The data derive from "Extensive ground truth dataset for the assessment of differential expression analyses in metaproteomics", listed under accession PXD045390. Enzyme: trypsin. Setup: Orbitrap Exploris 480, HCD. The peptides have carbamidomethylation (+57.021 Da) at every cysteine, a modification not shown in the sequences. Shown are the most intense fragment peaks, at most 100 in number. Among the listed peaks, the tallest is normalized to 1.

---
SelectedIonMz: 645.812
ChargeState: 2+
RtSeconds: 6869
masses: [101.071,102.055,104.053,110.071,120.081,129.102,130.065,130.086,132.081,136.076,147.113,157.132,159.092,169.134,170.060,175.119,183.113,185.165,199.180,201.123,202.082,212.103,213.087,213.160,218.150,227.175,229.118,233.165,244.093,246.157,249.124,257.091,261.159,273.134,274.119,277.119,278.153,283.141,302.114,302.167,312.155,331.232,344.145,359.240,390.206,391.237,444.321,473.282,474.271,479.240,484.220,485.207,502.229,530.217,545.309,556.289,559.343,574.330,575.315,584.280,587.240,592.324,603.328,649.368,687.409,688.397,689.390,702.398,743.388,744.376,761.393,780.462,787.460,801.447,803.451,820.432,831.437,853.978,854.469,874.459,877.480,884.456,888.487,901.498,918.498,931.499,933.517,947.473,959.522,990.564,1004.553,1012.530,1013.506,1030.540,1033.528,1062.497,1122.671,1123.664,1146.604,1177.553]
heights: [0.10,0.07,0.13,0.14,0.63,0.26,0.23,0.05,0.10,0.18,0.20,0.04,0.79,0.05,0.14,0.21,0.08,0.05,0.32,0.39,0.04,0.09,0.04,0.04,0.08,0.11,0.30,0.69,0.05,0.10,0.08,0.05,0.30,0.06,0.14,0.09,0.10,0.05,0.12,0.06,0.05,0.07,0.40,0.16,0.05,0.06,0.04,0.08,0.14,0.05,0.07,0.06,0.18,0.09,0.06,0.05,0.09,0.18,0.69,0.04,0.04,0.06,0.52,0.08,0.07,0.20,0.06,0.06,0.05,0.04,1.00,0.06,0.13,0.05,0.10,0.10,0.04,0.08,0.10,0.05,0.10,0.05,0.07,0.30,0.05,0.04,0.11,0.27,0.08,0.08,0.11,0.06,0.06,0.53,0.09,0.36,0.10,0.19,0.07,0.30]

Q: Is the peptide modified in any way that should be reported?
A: Negative.

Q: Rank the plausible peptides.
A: {"LDDWWTDIAR": "99%"}

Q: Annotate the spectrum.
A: immonium W = 159.092, y1 = 175.119, a2 = 201.123, b2 = 229.118, y2 = 246.157, b3 = 344.145, y3 = 359.240, y4 = 474.271, y5 = 575.315, y6-H2O = 743.388, y6 = 761.393, y7 = 947.473, y8 = 1062.497

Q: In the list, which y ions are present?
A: y1, y2, y3, y4, y5, y6, y7 and y8.